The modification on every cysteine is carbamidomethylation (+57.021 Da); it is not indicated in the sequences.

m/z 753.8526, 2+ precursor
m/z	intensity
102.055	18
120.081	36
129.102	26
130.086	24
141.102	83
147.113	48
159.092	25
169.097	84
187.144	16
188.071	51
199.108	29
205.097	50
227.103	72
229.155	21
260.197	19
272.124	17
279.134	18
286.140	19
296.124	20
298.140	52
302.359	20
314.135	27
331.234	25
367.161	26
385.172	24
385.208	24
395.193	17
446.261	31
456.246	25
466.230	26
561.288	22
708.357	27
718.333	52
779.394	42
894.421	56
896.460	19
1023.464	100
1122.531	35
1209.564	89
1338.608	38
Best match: APESVQ(deam)DAFDDAIK
Match probability: 99%
PTMs: deamidation on Q6; Calculated mass: 1505.6886 Da; Mass error: +1.4 ppm; Matched intensity: 78%; Bond coverage: 13 of 13; Species: Legionella pneumophila; Stretches of unproven order: none
Assignments: 102.055 E immonium, 120.081 F immonium, 129.102 y1-H2O, 130.086 y1-NH3, 141.102 a2, 147.113 y1, 169.097 b2, 199.108 internal-PE-CO, 227.103 internal-PE, 260.197 y2, 296.124 internal-PES-H2O, 298.140 b3, 314.135 internal-PES, 331.234 y3, 367.161 b4-H2O, 385.172 b4, 446.261 y4, 466.230 b5-H2O, 561.288 y5, 708.357 y6, 718.333 y13^2+, 779.394 y7, 894.421 y8, 1023.464 y9, 1122.531 y10, 1209.564 y11, 1338.608 y12

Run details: Sample: Legionella pneumophila. Protein digestion was performed with trypsin. Peptides were fragmented with HCD and the spectra were recorded on Q Exactive.